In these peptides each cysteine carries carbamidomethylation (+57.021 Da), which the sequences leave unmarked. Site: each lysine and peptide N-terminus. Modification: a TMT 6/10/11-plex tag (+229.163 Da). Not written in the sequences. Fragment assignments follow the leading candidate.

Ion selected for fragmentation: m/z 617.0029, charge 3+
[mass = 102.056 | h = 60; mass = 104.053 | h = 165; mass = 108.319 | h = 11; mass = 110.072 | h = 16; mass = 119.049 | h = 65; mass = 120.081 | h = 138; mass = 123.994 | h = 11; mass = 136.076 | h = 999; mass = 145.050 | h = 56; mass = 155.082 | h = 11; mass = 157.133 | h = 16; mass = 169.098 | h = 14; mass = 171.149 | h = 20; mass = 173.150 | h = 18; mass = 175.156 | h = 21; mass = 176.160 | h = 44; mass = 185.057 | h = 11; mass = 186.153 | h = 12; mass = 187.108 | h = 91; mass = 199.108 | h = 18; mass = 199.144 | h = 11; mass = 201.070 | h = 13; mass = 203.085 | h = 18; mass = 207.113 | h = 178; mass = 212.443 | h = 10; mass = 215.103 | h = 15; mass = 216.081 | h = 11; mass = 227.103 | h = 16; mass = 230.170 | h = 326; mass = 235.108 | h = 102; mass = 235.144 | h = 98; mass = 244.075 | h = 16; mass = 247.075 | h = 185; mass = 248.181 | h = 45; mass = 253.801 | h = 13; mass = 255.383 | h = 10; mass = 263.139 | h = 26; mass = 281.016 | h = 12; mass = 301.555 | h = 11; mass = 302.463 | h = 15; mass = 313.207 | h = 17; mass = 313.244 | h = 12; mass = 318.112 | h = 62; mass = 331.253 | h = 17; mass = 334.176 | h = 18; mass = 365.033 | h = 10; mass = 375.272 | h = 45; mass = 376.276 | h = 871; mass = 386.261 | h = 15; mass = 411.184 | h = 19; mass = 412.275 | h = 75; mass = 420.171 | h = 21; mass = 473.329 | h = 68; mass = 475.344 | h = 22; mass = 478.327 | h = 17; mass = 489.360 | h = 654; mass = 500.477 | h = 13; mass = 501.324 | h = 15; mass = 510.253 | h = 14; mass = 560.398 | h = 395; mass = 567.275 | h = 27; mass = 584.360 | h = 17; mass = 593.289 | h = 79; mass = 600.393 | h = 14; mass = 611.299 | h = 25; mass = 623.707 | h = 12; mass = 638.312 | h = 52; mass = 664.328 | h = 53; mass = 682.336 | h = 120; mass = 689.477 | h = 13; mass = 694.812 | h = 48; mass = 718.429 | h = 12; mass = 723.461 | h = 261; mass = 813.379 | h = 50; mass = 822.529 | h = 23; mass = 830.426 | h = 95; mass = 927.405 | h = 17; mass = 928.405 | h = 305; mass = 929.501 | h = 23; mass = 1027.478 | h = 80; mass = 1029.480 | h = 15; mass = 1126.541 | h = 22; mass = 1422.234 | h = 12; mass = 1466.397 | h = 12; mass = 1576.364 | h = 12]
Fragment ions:
Imm-Y: 136.076
y1: 376.276
y2: 489.360
y3: 560.398
cleaved tag: 230.170
b6: 928.405
y4: 723.461
int. MD: 247.075
int. YA-CO: 207.113
Imm-M: 104.053
b4: 682.336
int. YA: 235.108
int. VY-CO: 235.144
b6-H3PO4: 830.426
int. DV-CO: 187.108
b7: 1027.478
b3-H2O: 593.289
b2-H3PO4: 412.275
int. AMD: 318.112
b4-H2O: 664.328
b5: 813.379
int. VY: 263.139
b3: 611.299
b7-H3PO4: 929.501
y5: 822.529
b8: 1126.541
int. VV-CO: 171.149
b1: 411.184
int. AM: 203.085
int. VYA: 334.176
int. DV: 215.103
b2: 510.253
int. VV: 199.144
Best candidate: T[Phospho]VTAMDVVYALK
Confidence: 99%
Close rivals: none
Mods: phosphorylation on T1
Theoretical neutral mass: 1847.9874 Da
Share of listed intensity explained: 82%
Cleavages seen: 11 of 11
Species: Homo sapiens
Precursor neutral mass: 1847.987 Da
Order not fixed by the main ion series: none

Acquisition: Biological source: Homo sapiens. Conditions of this sample: strain: MCF-7; material: cells; mixed conditions: estrogen; estrogen plus rapamycin. These spectra were measured on Q Exactive.